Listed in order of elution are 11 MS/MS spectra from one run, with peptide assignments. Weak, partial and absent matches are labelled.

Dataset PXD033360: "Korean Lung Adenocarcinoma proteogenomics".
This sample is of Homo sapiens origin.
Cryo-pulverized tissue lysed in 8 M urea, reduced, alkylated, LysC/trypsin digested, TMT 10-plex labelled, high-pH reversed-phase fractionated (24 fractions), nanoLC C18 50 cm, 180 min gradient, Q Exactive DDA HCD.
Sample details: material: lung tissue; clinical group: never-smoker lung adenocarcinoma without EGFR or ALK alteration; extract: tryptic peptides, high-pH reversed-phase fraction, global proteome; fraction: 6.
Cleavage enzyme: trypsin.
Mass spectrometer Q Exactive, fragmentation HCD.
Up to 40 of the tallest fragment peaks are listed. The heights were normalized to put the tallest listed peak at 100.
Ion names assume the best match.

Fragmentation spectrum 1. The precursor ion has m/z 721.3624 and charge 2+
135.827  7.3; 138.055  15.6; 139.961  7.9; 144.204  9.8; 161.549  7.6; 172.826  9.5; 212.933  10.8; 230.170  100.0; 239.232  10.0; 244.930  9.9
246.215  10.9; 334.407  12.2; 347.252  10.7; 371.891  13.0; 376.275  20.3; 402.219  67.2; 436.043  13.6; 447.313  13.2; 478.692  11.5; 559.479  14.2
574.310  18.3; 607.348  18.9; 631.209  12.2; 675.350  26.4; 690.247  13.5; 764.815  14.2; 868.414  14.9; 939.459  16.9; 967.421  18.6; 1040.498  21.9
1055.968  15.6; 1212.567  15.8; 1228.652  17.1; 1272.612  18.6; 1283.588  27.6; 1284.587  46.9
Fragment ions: 376.275 [y1 +K[+229.1629]]; 447.313 [y2 +A]; 607.348 [y3 +C[+57.0215]]; 868.414 [y5 +TC[+57.0215]]; 939.459 [y6 +A]; 1040.498 [y7 +T]; 402.219 [b2 +[+229.1629]-GD]; 675.350 [b5 +TAT]; 230.170 [tag ion]
Sequence: [+229.1629]-GDTATC[+57.0215]C[+57.0215]AK[+229.1629]
P(correct): 0.99
Competing matches: -
Modifications: a TMT 6/10/11-plex tag on the N-terminus, carbamidomethylation on C6, carbamidomethylation on C7 and a TMT 6/10/11-plex tag on K9; Precursor neutral mass: 1440.710 Da; Peptide ends: one end was not made by the enzyme; Residues whose order the peaks leave open: G1-D2

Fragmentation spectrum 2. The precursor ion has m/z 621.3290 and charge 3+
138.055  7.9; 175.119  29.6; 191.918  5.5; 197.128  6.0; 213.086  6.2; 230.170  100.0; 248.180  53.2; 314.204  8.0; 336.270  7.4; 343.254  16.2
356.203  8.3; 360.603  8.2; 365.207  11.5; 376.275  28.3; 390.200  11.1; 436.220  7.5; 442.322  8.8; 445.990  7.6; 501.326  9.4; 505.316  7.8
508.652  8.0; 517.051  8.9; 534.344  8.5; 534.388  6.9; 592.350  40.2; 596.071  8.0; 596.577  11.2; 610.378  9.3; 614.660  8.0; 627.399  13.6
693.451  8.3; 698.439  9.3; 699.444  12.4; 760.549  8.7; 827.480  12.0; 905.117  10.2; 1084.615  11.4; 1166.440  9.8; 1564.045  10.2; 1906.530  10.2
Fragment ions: 376.275 [y1 +K[+229.1629]]; 505.316 [y2 +E]; 592.350 [y3 +S]; 365.207 [y4 2+ +H]; 343.254 [b1 +[+229.1629]-L]; 442.322 [b2 +V]; 627.399 [b4 +QG]; 698.439 [b5 +A]; 827.480 [b6 +E]; 356.203 [y4-H2O 2+]; 436.220 [y5-H2O 2+]; 610.378 [b4-NH3]; 614.660 [precursor-H2O 3+]; 230.170 [tag ion]; 699.444 [b5 isotope]
Sequence: [+229.1629]-LVQGAESGC[+57.0215]HSEK[+229.1629] selected as M+2
P(correct): 0.99
Competing matches: -
Modifications: a TMT 6/10/11-plex tag on the N-terminus, carbamidomethylation on C9 and a TMT 6/10/11-plex tag on K13; Protein: Protein HID1 (HID1, Q8IV36); Location: 77-89; Precursor neutral mass: 1860.965 Da (M+2 peak); Residues whose order the peaks leave open: Q3-G4, S7-C9

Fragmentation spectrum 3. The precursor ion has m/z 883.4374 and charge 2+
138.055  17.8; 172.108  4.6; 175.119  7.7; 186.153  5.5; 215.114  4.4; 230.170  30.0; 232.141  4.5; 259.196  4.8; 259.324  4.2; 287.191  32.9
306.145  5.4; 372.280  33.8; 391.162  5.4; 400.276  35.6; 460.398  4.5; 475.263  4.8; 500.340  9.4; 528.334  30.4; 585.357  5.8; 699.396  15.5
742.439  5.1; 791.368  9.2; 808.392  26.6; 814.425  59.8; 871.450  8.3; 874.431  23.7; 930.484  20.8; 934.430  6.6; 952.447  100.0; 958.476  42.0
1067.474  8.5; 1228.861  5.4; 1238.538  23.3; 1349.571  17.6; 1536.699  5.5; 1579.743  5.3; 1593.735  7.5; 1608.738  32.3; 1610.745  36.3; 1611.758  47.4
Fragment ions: 175.119 [y1 +R]; 232.141 [y2 +G]; 475.263 [y5 +GSV]; 808.392 [y8 +P[+15.9949]GY]; 952.447 [y10 +GS]; 1067.474 [y11 +D]; 1238.538 [y13 +GN]; 287.191 [b1 +[+229.1629]-G]; 400.276 [b2 +L]; 528.334 [b3 +Q]; 585.357 [b4 +G]; 699.396 [b5 +N]; 814.425 [b6 +D]; 871.450 [b7 +G]; 958.476 [b8 +S]; 215.114 [y2-NH3]; 791.368 [y8-NH3]; 934.430 [y10-H2O]; 1349.571 [y14-NH3]; 259.196 [a1]; 372.280 [a2]; 500.340 [a3]; 930.484 [a8]; 874.431 [precursor-H2O 2+]; 391.162 [P[+15.9949]GYG internal]; 230.170 [tag ion]
Sequence: [+229.1629]-GLQGNDGSP[+15.9949]GYGSVGR
P(correct): 0.70
Competing matches: -
Precursor neutral mass: 1764.860 Da

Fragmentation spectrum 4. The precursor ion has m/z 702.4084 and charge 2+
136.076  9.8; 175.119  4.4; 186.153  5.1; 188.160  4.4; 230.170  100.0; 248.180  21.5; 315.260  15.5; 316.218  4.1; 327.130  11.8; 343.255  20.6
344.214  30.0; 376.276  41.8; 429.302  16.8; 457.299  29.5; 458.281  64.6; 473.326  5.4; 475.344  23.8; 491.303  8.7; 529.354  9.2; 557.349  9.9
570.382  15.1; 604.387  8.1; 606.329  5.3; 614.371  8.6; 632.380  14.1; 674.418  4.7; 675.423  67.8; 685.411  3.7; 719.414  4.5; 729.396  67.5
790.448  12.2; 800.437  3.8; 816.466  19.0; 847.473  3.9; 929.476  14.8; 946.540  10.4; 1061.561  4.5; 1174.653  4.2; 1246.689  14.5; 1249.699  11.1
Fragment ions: 376.276 [y1 +K[+229.1629]]; 475.344 [y2 +V]; 604.387 [y3 +E]; 675.423 [y4 +A]; 790.448 [y5 +N[+0.9840]]; 847.473 [y6 +G]; 946.540 [y7 +V]; 1061.561 [y8 +D]; 343.255 [b1 +[+229.1629]-L]; 458.281 [b2 +D]; 557.349 [b3 +V]; 614.371 [b4 +G]; 729.396 [b5 +N[+0.9840]]; 800.437 [b6 +A]; 929.476 [b7 +E]; 315.260 [a1]; 529.354 [a3]; 230.170 [tag ion]
Sequence: [+229.1629]-LDVGN[+0.9840]AEVK[+229.1629]
P(correct): 0.99
Competing matches: -
Modifications: a TMT 6/10/11-plex tag on the N-terminus, deamidation on N5 and a TMT 6/10/11-plex tag on K9; Protein: B-cell receptor-associated protein 31 (BCAP31, P51572); Location: 168-176; Precursor neutral mass: 1402.802 Da; Residues whose order the peaks leave open: none

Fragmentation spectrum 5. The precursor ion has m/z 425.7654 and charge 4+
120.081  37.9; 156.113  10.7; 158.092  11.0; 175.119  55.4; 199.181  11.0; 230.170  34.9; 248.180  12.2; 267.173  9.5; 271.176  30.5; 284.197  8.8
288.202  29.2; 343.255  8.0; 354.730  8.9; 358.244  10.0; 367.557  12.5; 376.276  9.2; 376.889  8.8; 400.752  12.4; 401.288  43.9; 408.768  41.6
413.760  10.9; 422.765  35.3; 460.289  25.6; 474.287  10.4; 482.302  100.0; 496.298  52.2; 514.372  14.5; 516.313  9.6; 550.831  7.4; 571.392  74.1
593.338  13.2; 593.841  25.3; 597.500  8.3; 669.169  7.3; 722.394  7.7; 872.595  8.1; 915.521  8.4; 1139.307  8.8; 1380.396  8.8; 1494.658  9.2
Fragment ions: 175.119 [y1 +R]; 288.202 [y2 +L]; 401.288 [y3 +I]; 514.372 [y4 +L]; 571.392 [y5 +G]; 354.730 [y6 2+ +H]; 267.173 [b2 2+ +[+229.1629]-FR]; 422.765 [b5 2+ +PLT]; 496.298 [b6 2+ +F]; 376.889 [b7 3+ +H]; 593.338 [b8 2+ +G]; 158.092 [y1-NH3]; 271.176 [y2-NH3]; 516.313 [b2-NH3]; 413.760 [b5-H2O 2+]; 284.197 [GLI internal]; 120.081 [F immonium]; 230.170 [tag ion]; 593.841 [b8 2+ isotope]
Sequence: [+229.1629]-FRPLTFHGLILR selected as M+1
P(correct): 0.99
Competing matches: -
Modifications: a TMT 6/10/11-plex tag on the N-terminus; Protein: H(+)/Cl(-) exchange transporter 6 (CLCN6, P51797); Location: 736-747; Precursor neutral mass: 1699.032 Da (M+1 peak); Residues whose order the peaks leave open: F1-R2, P3-T5

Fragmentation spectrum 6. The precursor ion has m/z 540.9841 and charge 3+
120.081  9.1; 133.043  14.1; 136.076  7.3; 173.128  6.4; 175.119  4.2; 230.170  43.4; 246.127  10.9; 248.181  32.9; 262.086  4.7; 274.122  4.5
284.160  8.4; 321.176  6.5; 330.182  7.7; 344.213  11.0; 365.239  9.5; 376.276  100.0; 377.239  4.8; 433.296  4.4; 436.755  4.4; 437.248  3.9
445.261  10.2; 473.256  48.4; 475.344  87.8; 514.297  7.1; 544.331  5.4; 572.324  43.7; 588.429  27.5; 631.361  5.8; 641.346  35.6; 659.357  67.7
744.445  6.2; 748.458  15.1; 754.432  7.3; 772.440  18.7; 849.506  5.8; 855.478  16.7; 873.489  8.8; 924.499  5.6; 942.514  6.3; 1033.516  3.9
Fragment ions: 376.276 [y1 +K[+229.1629]]; 475.344 [y2 +V]; 588.429 [y3 +L]; 748.458 [y4 +C[+57.0215]]; 849.506 [y5 +T]; 344.213 [b1 +[+229.1629]-N]; 473.256 [b2 +Q[+0.9840]]; 572.324 [b3 +V]; 659.357 [b4 +S]; 772.440 [b5 +L]; 873.489 [b6 +T]; 1033.516 [b7 +C[+57.0215]]; 641.346 [b4-H2O]; 754.432 [b5-H2O]; 855.478 [b6-H2O]; 445.261 [a2]; 544.331 [a3]; 631.361 [a4]; 744.445 [a5]; 246.127 [C[+57.0215]L-CO internal]; 262.086 [TC[+57.0215] internal]; 274.122 [C[+57.0215]L internal]; 133.043 [C(cam) immonium]; 230.170 [tag ion]
Sequence: [+229.1629]-NQ[+0.9840]VSLTC[+57.0215]LVK[+229.1629]
P(correct): 0.90
Competing matches: [+229.1629]-N[+0.9840]QVSLTC[+57.0215]LVK[+229.1629], 0.10
Modifications: a TMT 6/10/11-plex tag on the N-terminus, deamidation on Q2, carbamidomethylation on C7 and a TMT 6/10/11-plex tag on K10; Precursor neutral mass: 1619.930 Da; Residues whose order the peaks leave open: none

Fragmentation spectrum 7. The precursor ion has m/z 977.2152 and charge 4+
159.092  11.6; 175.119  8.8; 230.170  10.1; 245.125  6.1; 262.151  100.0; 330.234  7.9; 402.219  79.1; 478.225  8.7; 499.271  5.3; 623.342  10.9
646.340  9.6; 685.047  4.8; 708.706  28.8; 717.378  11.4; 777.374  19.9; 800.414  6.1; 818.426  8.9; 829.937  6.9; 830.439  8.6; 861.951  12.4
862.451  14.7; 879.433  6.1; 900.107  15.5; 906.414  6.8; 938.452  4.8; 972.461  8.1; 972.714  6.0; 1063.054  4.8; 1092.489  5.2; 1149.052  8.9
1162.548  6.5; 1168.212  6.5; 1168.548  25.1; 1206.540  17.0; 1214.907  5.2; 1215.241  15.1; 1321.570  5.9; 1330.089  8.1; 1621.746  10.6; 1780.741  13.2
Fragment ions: 175.119 [y1 +R]; 262.151 [y2 +S]; 478.225 [y4 +TD]; 777.374 [y7 +GLE]; 906.414 [y8 +E]; 1092.489 [y9 +W]; 1206.540 [y10 +N]; 1321.570 [y11 +D]; 1780.741 [y15]; 1330.089 [y23 2+]; 1168.212 [y31 3+]; 402.219 [b2 +[+229.1629]-GD]; 499.271 [b3 +P]; 646.340 [b4 +F]; 717.378 [b5 +A]; 818.426 [b6 +T]; 623.342 [b10 2+]; 829.937 [b14 2+]; 708.706 [b18 3+]; 900.107 [b23 3+]; 1214.907 [b31 3+]; 245.125 [y2-NH3]; 800.414 [b6-H2O]; 972.461 [precursor-NH3 4+]; 159.092 [W immonium]; 230.170 [tag ion]; 830.439 [b14 2+ isotope]; 972.714 [precursor-NH3 4+ isotope]; 1168.548 [y31 3+ isotope]; 1215.241 [b31 3+ isotope]
Sequence: [+229.1629]-GDPFATLSARPSTQPRPDSWGEDNWEGLETDSR selected as M+2
P(correct): 0.98
Competing matches: -
Modifications: a TMT 6/10/11-plex tag on the N-terminus; Protein: N-terminal kinase-like protein (SCYL1, Q96KG9); Location: 736-768; Precursor neutral mass: 3904.832 Da (M+2 peak); Residues whose order the peaks leave open: G1-D2, L7-R10, P11-Q14, P15-D18, S19-E22, G27-E29, T30-D31

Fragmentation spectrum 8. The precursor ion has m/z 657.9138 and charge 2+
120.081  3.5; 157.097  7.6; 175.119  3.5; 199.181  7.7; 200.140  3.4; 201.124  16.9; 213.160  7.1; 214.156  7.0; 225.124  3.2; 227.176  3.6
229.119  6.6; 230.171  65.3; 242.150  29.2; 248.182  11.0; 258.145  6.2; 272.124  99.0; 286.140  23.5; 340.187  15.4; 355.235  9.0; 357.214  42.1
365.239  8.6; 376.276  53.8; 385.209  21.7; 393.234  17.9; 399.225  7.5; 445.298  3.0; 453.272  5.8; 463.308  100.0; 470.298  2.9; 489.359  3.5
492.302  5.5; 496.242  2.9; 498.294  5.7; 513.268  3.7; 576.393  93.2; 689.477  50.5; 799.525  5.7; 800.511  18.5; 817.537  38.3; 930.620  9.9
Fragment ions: 376.276 [y1 +K[+229.1629]]; 463.308 [y2 +S]; 576.393 [y3 +I]; 689.477 [y4 +I]; 817.537 [y5 +Q]; 930.620 [y6 +I]; 157.097 [b2 +VG]; 272.124 [b3 +D]; 385.209 [b4 +I]; 498.294 [b5 +I]; 445.298 [y2-H2O]; 799.525 [y5-H2O]; 800.511 [y5-NH3]; 357.214 [a4]; 470.298 [a5]; 199.181 [II-CO internal]; 201.124 [IS internal]; 214.156 [IQ-CO internal]; 227.176 [II internal]; 229.119 [DI internal]; 242.150 [IQ internal]; 286.140 [GDI internal]; 355.235 [IIQ internal]; 399.225 [GDII internal]; 230.171 [tag ion]
Sequence: VGDIIQIISK[+229.1629]
P(correct): 0.99
Competing matches: -
Modifications: a TMT 6/10/11-plex tag on K10; Protein: Peripheral plasma membrane protein CASK (CASK, O14936); Location: 642-651; Precursor neutral mass: 1313.813 Da; Residues whose order the peaks leave open: V1-G2

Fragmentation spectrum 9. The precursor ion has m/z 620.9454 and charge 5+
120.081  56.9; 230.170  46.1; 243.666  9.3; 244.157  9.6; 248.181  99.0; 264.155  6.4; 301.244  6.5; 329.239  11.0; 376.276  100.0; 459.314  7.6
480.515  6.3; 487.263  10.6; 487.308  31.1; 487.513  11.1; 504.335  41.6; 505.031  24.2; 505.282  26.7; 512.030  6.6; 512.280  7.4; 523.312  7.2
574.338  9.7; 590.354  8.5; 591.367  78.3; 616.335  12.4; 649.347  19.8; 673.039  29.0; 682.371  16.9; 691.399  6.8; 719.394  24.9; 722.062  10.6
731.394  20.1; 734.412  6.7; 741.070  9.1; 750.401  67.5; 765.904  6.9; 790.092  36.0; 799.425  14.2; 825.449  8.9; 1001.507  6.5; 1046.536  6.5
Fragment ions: 329.239 [b1 +[+229.1629]-V]; 590.354 [b3 +FN]; 719.394 [b4 +E]; 616.335 [b8 2+]; 1001.507 [b15-H2O 2+]; 301.244 [a1]; 691.399 [a4]; 120.081 [F immonium]; 230.170 [tag ion]
Sequence: [+229.1629]-VFNEIRNEHFSNVFGFLSQK[+229.1629]AR selected as M+3
P(correct): 0.50
Competing matches: -
Precursor neutral mass: 3099.691 Da (M+3 peak)

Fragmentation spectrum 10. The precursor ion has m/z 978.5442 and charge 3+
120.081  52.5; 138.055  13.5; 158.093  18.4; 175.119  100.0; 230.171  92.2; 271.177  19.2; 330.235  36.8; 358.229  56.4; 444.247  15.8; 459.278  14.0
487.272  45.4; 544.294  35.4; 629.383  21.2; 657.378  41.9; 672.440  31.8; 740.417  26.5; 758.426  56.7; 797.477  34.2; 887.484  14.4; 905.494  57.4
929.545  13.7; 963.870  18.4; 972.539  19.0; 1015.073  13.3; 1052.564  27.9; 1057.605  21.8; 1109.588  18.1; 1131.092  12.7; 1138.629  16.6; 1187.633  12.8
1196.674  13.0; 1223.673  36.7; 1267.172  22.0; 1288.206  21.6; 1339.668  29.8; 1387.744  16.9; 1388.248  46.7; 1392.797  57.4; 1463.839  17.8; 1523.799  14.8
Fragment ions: 175.119 [y1 +R]; 672.440 [y6]; 929.545 [y8 +QE]; 1057.605 [y9 +Q]; 797.477 [y14 2+]; 1138.629 [y20 2+]; 1223.673 [y22 2+ +GL]; 1288.206 [y23 2+ +E]; 358.229 [b1 +[+229.1629]-Q]; 487.272 [b2 +E]; 544.294 [b3 +G]; 657.378 [b4 +L]; 758.426 [b5 +T]; 905.494 [b6 +F]; 1052.564 [b7 +F]; 1109.588 [b8 +G]; 1339.668 [b10 +TE]; 1523.799 [b12 +LA]; 1131.092 [b18 2+]; 1187.633 [b19 2+ +L]; 158.093 [y1-NH3]; 271.177 [y2-NH3]; 1196.674 [y10-NH3]; 1392.797 [y12-NH3]; 1463.839 [y13-NH3]; 740.417 [b5-H2O]; 887.484 [b6-H2O]; 330.235 [a1]; 459.278 [a2]; 629.383 [a4]; 972.539 [precursor-NH3 3+]; 120.081 [F immonium]; 230.171 [tag ion]
Sequence: [+229.1629]-QEGLTFFGTELAPVRQQELASLLR selected as M+1
P(correct): 0.99
Competing matches: -
Modifications: a TMT 6/10/11-plex tag on the N-terminus; Protein: Pre-B-cell leukemia transcription factor-interacting protein 1 (PBXIP1, Q96AQ6); Location: 597-620; Precursor neutral mass: 2932.611 Da (M+1 peak); Residues whose order the peaks leave open: T9-E10, L11-A12, P13-R15, Q17-E18, A20-L23

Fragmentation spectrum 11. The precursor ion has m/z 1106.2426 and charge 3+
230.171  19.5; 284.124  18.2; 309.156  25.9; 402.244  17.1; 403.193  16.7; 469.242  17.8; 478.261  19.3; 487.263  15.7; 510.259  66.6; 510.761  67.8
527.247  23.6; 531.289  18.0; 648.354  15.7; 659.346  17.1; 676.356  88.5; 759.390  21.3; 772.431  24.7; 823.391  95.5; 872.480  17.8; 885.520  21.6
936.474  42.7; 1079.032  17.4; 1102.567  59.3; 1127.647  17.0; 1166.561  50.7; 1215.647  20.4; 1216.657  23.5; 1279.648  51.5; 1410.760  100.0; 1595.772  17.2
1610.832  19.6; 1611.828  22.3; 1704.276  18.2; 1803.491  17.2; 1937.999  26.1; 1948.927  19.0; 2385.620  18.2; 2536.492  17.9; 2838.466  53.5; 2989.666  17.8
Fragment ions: 402.244 [y3 +LNR]; 531.289 [y4 +E]; 659.346 [y5 +Q]; 772.431 [y6 +L]; 885.520 [y7 +L]; 1127.647 [y9 +LE]; 1410.760 [y12 +PAD]; 1610.832 [y14 +AE]; 676.356 [b4]; 823.391 [b5 +M[+15.9949]]; 936.474 [b6 +L]; 1166.561 [b8 +TE]; 1279.648 [b9 +L]; 648.354 [y11-H2O 2+]; 759.390 [b5-CH4SO]; 872.480 [b6-CH4SO]; 1102.567 [b8-CH4SO]; 1215.647 [b9-CH4SO]; 1937.999 [b16-CH4SO]; 284.124 [PAD internal]; 527.247 [PTQAE internal]; 230.171 [tag ion]; 1216.657 [b9-CH4SO isotope]; 1611.828 [y14 isotope]
Sequence: [+229.1629]-VMSEM[+15.9949]LTELVPTQAEPADLELLQELNR selected as M+2
P(correct): 0.95
Competing matches: -
Modifications: a TMT 6/10/11-plex tag on the N-terminus and oxidation on M5; Protein: Target of Myb1 membrane trafficking protein (TOM1, O60784); Location: 233-259; Precursor neutral mass: 3315.706 Da (M+2 peak); Residues whose order the peaks leave open: V1-E4, T7-E8, V10-Q13, A14-E15, P16-D18, L19-E20, L25-R27